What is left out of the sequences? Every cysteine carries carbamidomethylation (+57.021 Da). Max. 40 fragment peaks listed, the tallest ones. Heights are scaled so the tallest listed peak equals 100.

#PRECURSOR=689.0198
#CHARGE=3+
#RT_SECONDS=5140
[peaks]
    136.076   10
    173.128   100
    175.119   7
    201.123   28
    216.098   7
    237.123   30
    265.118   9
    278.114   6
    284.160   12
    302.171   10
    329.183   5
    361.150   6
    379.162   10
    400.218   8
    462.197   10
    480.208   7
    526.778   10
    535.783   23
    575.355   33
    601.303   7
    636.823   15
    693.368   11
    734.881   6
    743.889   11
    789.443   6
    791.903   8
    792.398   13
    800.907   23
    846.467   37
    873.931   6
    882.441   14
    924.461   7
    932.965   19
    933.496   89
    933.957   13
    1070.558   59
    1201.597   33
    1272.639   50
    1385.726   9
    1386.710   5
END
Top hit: SLTYNTIAMHSGVDTSVLR
Chance of being right: 0.99
Other contenders: none close
Elemental formula: C88H145N25O30S | Calculated monoisotopic mass: 2064.0310 Da | Cleavages seen: 13 of 18 | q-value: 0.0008 | Source protein: Sestrin-2 (SESN2, P58004) | Residues: 372-390 | Taxon: Homo sapiens | Specificity: one end was not made by the enzyme | Residues the ladder does not order: S1-L2, V13-D14, T15-L18
Ions assigned:
- Imm-Y, 136.08
- a(2), 173.13
- y(1), 175.12
- b(2), 201.12
- int(NT), 216.10
- int(TY-CO), 237.12
- int(TY), 265.12
- int(YN), 278.11
- b(3)-H2O, 284.16
- b(3), 302.17
- int(NTI), 329.18
- int(TYN-H2O), 361.15
- int(TYN), 379.16
- int(NTIA), 400.22
- int(TYNT), 480.21
- y(10)-H2O++, 526.78
- y(10)++, 535.78
- y(5), 575.36
- y(11)++, 601.30
- y(12)++, 636.82
- y(13)++, 693.37
- y(14)-H2O++, 734.88
- y(14)++, 743.89
- y(7), 789.44
- y(15)-H2O++, 791.90
- y(15)-NH3++, 792.40
- y(15)++, 800.91
- y(8), 846.47
- y(16)-NH3++, 873.93
- y(16)++, 882.44
- y(17)++, 932.97
- y(9), 933.50
- y(10), 1070.56
- y(11), 1201.60
- y(12), 1272.64
- y(13), 1385.73

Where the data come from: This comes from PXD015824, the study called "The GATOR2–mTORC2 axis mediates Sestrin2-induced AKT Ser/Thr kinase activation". The sample derives from Homo sapiens. Sample details: strain: HepG2; material: cell lysate; extract: anti-Flag pull-down; time: 24 h after adenovirus. Protein digestion was performed with trypsin. Instrument: Orbitrap Fusion, HCD.